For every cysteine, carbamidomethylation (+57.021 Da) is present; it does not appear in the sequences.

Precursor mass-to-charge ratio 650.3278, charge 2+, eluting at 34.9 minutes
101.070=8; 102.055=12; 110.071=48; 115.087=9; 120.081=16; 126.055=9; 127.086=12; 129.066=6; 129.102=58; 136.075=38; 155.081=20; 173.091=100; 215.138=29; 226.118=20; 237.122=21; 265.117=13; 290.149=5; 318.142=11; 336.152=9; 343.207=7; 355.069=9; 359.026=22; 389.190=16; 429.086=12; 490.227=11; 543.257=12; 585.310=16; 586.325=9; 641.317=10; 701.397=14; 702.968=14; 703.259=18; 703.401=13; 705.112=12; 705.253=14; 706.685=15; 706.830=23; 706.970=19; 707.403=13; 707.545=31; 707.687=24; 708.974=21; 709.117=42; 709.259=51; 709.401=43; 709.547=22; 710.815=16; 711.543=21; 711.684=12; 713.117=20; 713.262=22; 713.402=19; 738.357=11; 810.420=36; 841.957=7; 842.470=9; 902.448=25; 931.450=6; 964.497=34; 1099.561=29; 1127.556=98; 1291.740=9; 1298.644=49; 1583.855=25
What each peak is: 101.07 (imm Q), 110.07 (imm H), 127.09 (a2), 136.08 (imm Y), 155.08 (b2), 173.09 (y2), 318.14 (y3-H2O), 336.15 (y3), 389.19 (b4), 490.23 (y5), 543.26 (int(PQPGY)), 585.31 (b6), 641.32 (prec-H2O++), 810.42 (b8), 964.50 (b10), 1099.56 (a11), 1127.56 (b11)
Peptide: GPPHPVPQPGYPG
Match probability: 99%
Other contenders: nothing close
Calculated monoisotopic mass: 1298.6408 Da
Mass error: +0.2 ppm
Matched intensity: 36%
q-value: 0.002
Taxon: Homo sapiens
Neutral mass: 1298.641 Da

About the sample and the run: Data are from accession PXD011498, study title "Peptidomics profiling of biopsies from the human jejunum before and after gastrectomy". Material from Homo sapiens was analysed. Experimental condition: material: jejunum biopsy tissue; extract: peptides, guanidine HCl homogenate, acetonitrile precipitation, HLB solid phase extraction, reduced and alkylated. The experiment did not involve protease digestion of the sample. Instrument for these spectra: Q Exactive.